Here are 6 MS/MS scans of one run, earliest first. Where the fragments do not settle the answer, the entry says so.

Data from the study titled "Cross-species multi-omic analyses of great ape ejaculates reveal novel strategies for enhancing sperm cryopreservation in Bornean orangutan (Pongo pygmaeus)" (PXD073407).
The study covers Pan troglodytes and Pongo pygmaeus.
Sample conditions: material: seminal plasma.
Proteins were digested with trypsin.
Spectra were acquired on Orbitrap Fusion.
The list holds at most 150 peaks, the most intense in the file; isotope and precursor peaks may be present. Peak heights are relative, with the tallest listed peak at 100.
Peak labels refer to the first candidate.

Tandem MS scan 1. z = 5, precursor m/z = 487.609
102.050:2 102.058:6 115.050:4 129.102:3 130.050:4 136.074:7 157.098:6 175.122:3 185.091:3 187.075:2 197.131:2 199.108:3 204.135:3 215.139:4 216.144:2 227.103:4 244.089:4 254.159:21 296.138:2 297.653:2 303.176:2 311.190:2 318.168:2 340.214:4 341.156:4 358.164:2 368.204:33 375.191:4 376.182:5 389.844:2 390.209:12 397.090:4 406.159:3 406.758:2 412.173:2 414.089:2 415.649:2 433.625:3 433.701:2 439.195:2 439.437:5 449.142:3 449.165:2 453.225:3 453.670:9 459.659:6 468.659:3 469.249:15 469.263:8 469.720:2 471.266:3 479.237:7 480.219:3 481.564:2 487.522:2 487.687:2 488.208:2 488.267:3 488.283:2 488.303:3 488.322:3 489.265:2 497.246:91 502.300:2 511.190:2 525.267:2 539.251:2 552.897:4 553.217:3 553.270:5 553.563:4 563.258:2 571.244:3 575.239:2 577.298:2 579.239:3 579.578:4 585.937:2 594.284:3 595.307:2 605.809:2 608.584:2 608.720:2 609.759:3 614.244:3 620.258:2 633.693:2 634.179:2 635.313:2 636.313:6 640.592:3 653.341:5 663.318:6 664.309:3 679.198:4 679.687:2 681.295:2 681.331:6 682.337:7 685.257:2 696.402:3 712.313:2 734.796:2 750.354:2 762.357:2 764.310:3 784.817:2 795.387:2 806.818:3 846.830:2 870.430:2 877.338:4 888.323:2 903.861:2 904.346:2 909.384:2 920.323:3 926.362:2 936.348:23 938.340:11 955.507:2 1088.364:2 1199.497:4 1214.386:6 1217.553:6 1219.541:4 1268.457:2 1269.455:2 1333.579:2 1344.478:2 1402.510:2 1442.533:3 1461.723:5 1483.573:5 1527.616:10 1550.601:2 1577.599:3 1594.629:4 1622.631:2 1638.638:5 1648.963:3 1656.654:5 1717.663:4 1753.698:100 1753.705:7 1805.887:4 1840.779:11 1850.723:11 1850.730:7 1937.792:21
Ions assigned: none made
Possible identities: none found

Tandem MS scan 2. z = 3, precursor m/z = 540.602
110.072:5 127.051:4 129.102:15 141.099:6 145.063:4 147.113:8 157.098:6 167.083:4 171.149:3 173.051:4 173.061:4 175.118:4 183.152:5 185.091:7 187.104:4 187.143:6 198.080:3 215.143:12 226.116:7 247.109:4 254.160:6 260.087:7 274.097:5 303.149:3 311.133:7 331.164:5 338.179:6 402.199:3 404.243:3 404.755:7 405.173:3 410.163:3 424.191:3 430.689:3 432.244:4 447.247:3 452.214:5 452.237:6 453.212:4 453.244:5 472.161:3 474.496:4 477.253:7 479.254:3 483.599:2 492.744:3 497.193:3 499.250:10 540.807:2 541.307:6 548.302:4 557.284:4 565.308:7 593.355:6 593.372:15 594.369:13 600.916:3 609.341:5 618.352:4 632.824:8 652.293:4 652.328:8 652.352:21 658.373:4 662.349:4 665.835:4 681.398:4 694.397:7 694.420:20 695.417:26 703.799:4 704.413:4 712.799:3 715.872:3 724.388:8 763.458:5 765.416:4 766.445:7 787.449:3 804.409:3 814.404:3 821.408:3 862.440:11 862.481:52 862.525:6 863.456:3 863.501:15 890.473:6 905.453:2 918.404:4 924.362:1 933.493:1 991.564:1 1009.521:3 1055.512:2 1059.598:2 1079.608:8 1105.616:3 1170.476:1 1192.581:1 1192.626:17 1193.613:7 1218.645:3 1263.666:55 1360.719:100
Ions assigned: 175.12 y1 | 338.18 y2 | 565.31 y4 | 652.35 y5 | 765.42 y6 | 862.48 y7 | 1105.62 y9 | 1192.63 y10 | 1263.67 y11 | 1360.72 y12 | 724.39 y13++ | 260.09 b3 | 1055.51 b11 | 715.87 y13-NH3++ | 410.16 b5-H2O | 497.19 b6-H2O | 632.82 b13-H2O++ | 145.06 a2 | 157.10 internal SP-CO | 185.09 internal SP | 402.20 internal ASS[+27.9949]K | 499.25 internal PASS[+27.9949]K
Possible identities:
  GDSPASS[+27.9949]KPISINYR, probability 0.60
  GDSPAS[+27.9949]SKPISINYR, probability 0.25
The site of the modification is ambiguous.

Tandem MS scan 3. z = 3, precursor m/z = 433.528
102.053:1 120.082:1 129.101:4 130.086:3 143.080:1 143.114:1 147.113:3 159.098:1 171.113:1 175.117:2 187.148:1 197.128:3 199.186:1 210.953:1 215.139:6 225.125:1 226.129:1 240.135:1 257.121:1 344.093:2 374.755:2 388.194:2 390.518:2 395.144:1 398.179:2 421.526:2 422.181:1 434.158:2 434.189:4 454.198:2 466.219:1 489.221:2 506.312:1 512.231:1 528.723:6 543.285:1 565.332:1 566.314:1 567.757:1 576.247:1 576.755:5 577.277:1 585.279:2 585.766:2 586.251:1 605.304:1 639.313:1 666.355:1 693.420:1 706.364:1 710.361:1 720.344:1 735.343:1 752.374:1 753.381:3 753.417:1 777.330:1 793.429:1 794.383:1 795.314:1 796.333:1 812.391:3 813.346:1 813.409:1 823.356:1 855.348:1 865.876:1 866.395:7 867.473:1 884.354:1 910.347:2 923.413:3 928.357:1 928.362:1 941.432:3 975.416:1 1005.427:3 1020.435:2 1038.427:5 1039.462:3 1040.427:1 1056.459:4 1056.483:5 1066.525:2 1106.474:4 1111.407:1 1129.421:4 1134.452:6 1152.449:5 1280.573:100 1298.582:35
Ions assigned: 147.11 y1 | 812.39 y7 | 941.43 y8 | 1056.46 y9 | 528.72 y9++ | 585.28 y10++ | 390.52 y10+++ | 130.09 y1-NH3 | 794.38 y7-H2O | 398.18 y7-NH3++ | 923.41 y8-H2O | 1038.43 y9-H2O | 576.76 y10-NH3++ | 225.13 b2-H2O | 1134.45 b10-H2O | 102.05 a1 | 215.14 a2 | 1298.58 prec
Possible identities:
  ELDESLQVAEK plus a calcium ion in place of two protons (+37.947 Da), site not determined, probability 0.90

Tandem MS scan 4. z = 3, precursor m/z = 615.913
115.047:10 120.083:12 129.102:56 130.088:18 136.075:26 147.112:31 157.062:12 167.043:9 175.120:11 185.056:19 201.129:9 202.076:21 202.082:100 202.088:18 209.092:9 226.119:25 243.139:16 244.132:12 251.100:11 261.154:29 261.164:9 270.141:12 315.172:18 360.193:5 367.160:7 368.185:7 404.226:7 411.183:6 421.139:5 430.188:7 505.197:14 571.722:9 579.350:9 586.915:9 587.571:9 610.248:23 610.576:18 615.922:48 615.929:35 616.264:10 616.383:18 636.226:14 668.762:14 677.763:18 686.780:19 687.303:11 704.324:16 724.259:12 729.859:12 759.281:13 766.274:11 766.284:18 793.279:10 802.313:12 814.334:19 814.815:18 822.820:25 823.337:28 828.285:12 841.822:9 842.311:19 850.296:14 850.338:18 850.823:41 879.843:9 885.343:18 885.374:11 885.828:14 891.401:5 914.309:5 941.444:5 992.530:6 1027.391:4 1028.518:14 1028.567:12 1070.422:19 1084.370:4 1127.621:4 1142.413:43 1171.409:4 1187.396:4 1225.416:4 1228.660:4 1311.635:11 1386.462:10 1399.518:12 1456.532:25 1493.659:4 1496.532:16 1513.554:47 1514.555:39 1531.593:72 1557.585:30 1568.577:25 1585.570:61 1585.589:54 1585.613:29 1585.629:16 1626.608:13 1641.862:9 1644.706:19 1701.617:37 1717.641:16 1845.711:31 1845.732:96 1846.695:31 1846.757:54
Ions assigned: 147.11 y1 | 261.15 y2 | 704.32 y6 | 914.31 y8 | 1027.39 y9 | 1531.59 y13 | 766.28 y13++ | 822.82 y14++ | 879.84 y15++ | 202.08 b2 | 315.17 b3 | 1142.41 b10 | 1399.52 b12 | 1456.53 b13 | 1585.59 b14 | 129.10 y1-H2O | 130.09 y1-NH3 | 244.13 y2-NH3 | 430.19 y4-NH3 | 687.30 y6-NH3 | 505.20 y9-H2O++ | 677.76 y12-NH3++ | 1513.55 y13-H2O | 814.33 y14-NH3++ | 185.06 b2-NH3 | 802.31 b7-NH3 | 1568.58 b14-NH3 | 1557.59 a14 | 610.25 prec-NH3+++ | 1845.73 prec | 1514.56 y13-H2O isotope
Possible identities:
  SNLC[+57.0215]ALC[+57.0215]IGDEQGENK with a calcium ion in place of two protons (+37.947 Da); the site is not settled, probability 0.90

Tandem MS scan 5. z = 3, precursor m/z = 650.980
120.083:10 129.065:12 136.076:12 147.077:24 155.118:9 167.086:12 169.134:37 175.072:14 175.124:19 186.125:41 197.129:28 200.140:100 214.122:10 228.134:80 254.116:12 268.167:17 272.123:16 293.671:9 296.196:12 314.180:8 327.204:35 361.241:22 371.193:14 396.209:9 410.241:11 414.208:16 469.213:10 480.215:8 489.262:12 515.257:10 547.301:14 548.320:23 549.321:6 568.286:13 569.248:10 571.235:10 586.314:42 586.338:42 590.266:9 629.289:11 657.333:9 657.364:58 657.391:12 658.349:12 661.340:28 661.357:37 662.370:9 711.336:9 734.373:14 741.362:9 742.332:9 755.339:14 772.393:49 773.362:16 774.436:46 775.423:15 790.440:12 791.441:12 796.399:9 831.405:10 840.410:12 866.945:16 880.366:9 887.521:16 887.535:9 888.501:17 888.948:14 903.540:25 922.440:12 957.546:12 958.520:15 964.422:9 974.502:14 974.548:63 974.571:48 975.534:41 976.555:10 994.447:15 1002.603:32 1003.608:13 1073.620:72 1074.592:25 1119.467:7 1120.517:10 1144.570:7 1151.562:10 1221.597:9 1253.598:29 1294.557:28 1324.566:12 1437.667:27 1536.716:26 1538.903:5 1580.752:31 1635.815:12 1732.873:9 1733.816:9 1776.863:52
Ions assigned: 586.34 y5 | 293.67 y5++ | 657.36 y6 | 994.45 y9 | 1253.60 y12 | 741.36 y14++ | 1580.75 y15 | 840.41 y16++ | 888.95 y17++ | 175.07 b2 | 272.12 b3 | 371.19 b4 | 1776.86 b18 | 831.41 y16-H2O++ | 254.12 b3-H2O | 147.08 a2
Possible identities:
  SSPVVIDASTAIDAPSNLR, carrying a calcium ion in place of two protons (+37.947 Da) at an undetermined site, probability 0.90

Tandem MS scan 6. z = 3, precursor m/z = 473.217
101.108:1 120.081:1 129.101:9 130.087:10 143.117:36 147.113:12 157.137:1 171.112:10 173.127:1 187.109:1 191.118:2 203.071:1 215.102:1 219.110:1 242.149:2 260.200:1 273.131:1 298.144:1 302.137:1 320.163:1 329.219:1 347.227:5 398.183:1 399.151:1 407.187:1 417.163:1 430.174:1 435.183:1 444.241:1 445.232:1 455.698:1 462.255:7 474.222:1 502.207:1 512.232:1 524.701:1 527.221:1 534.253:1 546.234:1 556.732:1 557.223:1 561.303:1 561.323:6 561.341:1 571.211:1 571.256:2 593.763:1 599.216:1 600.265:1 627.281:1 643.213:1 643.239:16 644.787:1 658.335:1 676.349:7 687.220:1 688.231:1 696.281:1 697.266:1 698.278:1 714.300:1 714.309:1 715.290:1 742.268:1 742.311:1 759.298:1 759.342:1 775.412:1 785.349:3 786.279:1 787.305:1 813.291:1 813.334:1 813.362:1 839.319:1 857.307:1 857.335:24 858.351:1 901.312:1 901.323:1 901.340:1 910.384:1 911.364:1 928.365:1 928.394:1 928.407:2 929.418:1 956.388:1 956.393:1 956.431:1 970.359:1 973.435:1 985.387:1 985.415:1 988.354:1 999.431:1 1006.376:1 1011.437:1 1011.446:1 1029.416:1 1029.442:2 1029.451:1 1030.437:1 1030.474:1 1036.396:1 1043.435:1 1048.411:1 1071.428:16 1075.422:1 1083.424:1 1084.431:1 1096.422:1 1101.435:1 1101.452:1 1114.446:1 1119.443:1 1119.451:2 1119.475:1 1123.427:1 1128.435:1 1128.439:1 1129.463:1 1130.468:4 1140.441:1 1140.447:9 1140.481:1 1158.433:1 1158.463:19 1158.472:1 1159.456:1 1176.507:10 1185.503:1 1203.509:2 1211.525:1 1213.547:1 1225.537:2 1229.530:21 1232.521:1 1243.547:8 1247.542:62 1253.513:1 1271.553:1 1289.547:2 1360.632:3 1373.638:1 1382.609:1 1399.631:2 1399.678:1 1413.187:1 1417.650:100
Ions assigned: 147.11 y1 | 260.20 y2 | 347.23 y3 | 462.26 y4 | 561.32 y5 | 676.35 y6 | 775.41 y7 | 928.39 y8 | 1029.44 y9 | 1176.51 y10 | 1247.54 y11 | 1360.63 y12 | 171.11 b2 | 242.15 b3 | 643.24 b6 | 742.31 b7 | 857.34 b8 | 956.39 b9 | 1071.43 b10 | 1158.46 b11 | 1271.55 b12 | 129.10 y1-H2O | 130.09 y1-NH3 | 329.22 y3-H2O | 444.24 y4-H2O | 445.23 y4-NH3 | 658.34 y6-H2O | 910.38 y8-H2O | 911.36 y8-NH3 | 455.70 y8-H2O++ | 1011.44 y9-H2O | 1229.53 y11-H2O | 839.32 b8-H2O | 1140.45 b11-H2O | 143.12 a2 | 714.31 a7 | 928.41 a9 | 1043.44 a10 | 1130.47 a11 | 1243.55 a12 | 1417.65 prec | 187.11 internal VD-CO | 191.12 internal AF-CO | 215.10 internal VD | 219.11 internal AF | 320.16 internal AFT | 417.16 internal DVDS | 101.11 imm(K) | 120.08 imm(F) | 929.42 a9 isotope | 1030.44 y9 isotope | 1159.46 b11 isotope
Possible identities:
  GLAFTDVDVDSIK with a calcium ion in place of two protons (+37.947 Da); the site is not settled, probability 0.90